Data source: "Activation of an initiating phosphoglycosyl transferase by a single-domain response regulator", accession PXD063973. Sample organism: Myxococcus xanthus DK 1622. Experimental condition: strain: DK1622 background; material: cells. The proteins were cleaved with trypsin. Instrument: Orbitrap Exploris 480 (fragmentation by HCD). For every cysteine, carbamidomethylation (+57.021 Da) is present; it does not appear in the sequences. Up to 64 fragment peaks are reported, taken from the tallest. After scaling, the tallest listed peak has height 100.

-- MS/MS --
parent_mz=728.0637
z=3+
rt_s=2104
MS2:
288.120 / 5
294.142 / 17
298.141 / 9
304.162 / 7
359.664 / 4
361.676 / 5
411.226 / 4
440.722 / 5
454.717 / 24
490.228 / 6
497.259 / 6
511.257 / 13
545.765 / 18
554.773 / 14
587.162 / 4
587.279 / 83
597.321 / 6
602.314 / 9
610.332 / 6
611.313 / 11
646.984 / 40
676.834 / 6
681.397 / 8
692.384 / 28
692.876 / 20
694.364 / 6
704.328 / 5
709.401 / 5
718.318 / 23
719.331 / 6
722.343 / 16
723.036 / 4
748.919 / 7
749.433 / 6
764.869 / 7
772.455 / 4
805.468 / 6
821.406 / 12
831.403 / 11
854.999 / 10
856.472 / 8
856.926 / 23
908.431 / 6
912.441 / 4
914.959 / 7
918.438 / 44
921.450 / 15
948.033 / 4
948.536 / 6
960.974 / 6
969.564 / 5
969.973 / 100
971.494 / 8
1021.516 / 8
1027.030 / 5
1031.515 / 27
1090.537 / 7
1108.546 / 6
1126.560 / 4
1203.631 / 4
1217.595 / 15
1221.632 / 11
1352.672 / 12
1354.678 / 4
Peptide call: none found
Observed mass: 2181.169 Da